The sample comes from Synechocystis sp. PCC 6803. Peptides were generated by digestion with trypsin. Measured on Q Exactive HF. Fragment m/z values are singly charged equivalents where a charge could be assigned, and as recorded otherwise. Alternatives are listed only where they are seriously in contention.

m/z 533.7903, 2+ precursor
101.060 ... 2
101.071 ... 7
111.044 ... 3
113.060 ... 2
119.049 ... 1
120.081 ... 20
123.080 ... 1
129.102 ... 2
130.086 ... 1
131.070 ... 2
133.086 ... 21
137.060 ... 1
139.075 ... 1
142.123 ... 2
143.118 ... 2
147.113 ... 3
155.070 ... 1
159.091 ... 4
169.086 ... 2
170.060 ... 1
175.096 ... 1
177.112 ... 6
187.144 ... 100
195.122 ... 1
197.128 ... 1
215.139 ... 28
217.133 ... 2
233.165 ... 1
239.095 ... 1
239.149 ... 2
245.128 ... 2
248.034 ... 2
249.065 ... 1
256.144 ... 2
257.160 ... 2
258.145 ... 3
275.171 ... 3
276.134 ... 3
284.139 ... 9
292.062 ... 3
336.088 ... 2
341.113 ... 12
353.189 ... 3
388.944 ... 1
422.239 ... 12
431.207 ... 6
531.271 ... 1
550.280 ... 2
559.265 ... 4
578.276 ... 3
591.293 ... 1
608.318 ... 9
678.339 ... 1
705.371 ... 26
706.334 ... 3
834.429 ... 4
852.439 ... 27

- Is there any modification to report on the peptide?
  No, none to report.

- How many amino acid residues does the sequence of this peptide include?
  It has 8 residues.

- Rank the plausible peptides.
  {"TIFPWFQK": "very strong"}

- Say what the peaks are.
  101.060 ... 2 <unassigned>
101.071 ... 7 <imm Q>
111.044 ... 3 <unassigned>
113.060 ... 2 <unassigned>
119.049 ... 1 <unassigned>
120.081 ... 20 <imm F>
123.080 ... 1 <unassigned>
129.102 ... 2 <y1-H2O>
130.086 ... 1 <y1-NH3>
131.070 ... 2 <unassigned>
133.086 ... 21 <unassigned>
137.060 ... 1 <unassigned>
139.075 ... 1 <unassigned>
142.123 ... 2 <unassigned>
143.118 ... 2 <unassigned>
147.113 ... 3 <y1>
155.070 ... 1 <unassigned>
159.091 ... 4 <imm W>
169.086 ... 2 <unassigned>
170.060 ... 1 <unassigned>
175.096 ... 1 <unassigned>
177.112 ... 6 <unassigned>
187.144 ... 100 <a2>
195.122 ... 1 <unassigned>
197.128 ... 1 <b2-H2O>
215.139 ... 28 <b2>
217.133 ... 2 <internal FP-CO>
233.165 ... 1 <unassigned>
239.095 ... 1 <unassigned>
239.149 ... 2 <unassigned>
245.128 ... 2 <internal FP>
248.034 ... 2 <unassigned>
249.065 ... 1 <unassigned>
256.144 ... 2 <internal PW-CO>
257.160 ... 2 <y2-H2O>
258.145 ... 3 <y2-NH3>
275.171 ... 3 <y2>
276.134 ... 3 <internal FQ>
284.139 ... 9 <internal PW>
292.062 ... 3 <unassigned>
336.088 ... 2 <unassigned>
341.113 ... 12 <unassigned>
353.189 ... 3 <y5²⁺>
388.944 ... 1 <unassigned>
422.239 ... 12 <y3>
431.207 ... 6 <internal FPW>
531.271 ... 1 <unassigned>
550.280 ... 2 <unassigned>
559.265 ... 4 <internal PWFQ>
578.276 ... 3 <internal FPWF>
591.293 ... 1 <y4-NH3>
608.318 ... 9 <y4>
678.339 ... 1 <unassigned>
705.371 ... 26 <y5>
706.334 ... 3 <unassigned>
834.429 ... 4 <unassigned>
852.439 ... 27 <y6>

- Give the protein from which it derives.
  Light-dependent protochlorophyllide reductase (por, Q59987), residues 242 to 249.

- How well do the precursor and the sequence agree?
  +1.2 ppm, based on a calculated m/z of 533.7897.

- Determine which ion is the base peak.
  It is a2 at m/z 187.144: the first 2 residues (TI), charge 1+, minus CO.